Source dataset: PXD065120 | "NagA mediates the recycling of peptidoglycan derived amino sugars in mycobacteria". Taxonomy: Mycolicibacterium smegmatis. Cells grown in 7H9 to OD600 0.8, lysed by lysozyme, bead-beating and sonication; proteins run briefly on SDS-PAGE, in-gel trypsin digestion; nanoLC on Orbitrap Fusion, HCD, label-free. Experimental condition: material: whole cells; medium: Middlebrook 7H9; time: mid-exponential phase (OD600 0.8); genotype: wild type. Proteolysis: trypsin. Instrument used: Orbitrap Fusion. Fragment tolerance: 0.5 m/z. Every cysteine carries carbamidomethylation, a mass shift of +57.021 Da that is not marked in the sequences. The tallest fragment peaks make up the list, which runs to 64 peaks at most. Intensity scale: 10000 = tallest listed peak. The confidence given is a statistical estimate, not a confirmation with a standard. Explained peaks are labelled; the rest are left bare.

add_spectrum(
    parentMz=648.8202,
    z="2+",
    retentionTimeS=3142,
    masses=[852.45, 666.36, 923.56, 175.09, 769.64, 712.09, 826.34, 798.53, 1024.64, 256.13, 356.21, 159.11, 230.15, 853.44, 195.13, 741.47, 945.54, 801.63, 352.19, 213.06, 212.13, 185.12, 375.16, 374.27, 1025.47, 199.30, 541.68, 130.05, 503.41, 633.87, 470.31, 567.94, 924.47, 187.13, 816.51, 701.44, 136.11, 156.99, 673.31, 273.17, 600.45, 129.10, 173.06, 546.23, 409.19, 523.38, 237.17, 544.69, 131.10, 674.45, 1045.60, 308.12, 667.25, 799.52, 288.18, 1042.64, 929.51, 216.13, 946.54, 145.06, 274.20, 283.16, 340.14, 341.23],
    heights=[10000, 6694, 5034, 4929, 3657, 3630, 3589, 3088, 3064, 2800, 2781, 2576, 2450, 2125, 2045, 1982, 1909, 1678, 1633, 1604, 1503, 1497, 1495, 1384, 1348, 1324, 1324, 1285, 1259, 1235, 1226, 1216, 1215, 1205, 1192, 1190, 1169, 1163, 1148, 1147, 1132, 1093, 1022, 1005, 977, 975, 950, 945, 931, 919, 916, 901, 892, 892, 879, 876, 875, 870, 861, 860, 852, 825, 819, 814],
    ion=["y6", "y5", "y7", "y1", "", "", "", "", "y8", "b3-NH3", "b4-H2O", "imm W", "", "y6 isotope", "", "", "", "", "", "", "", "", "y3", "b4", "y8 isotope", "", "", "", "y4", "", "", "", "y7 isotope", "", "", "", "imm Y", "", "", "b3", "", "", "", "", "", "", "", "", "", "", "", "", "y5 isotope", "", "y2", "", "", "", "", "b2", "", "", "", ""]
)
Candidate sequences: {"GSQTAWYQSLR": "99%"}
Chemical formula: C57H85N17O18
Theoretical neutral mass: 1295.6258 Da
Precursor mass error: -0.0 ppm
Explained intensity: 45%
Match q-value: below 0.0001
Species: Mycolicibacterium smegmatis
Measured neutral mass: 1295.626 Da